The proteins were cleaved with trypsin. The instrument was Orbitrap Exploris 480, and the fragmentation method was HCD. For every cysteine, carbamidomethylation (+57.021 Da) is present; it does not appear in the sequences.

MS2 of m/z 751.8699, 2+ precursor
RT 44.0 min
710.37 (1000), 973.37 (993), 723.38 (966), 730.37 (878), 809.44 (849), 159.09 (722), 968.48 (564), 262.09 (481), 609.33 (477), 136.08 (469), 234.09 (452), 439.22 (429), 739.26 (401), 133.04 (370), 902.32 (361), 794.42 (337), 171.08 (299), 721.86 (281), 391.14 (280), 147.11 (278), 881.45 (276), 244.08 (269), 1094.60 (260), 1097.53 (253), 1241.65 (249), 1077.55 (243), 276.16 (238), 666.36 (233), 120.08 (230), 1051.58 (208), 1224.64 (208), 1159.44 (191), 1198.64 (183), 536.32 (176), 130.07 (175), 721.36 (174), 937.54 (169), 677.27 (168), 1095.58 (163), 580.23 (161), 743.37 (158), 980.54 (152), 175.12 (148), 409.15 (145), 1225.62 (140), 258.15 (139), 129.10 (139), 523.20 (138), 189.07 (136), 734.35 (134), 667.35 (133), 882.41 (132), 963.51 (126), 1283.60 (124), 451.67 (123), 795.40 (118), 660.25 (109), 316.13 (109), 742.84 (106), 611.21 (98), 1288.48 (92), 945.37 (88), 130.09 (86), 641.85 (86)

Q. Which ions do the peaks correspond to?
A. Imm-F 120.08, y1-H2O+ 129.10, y1-NH3+ 130.09, a1+ 133.04, Imm-Y 136.08, y1+ 147.11, a2+ 234.09, b2-H2O+ 244.08, y2-H2O+ 258.15, b2+ 262.09, y2+ 276.16, b3-H2O+ 391.14, b3+ 409.15, y3+ 439.22, b4+ 523.20, y5+ 609.33, b5-NH3+ 677.27, y6+ 710.37, y7+ 809.44, y8-NH3+ 963.51, y8+ 980.54, y9-NH3+ 1077.55, y10-NH3+ 1224.64, y10+ 1241.65

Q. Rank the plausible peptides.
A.
  CTFNK[+43.0058]VTGLYEK (prob. 90%)

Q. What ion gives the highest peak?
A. The signal at m/z 710.37 corresponds to y6+, namely the last 6 residues (TGLYEK), charge 1+.

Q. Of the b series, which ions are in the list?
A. b2, b3 and b4.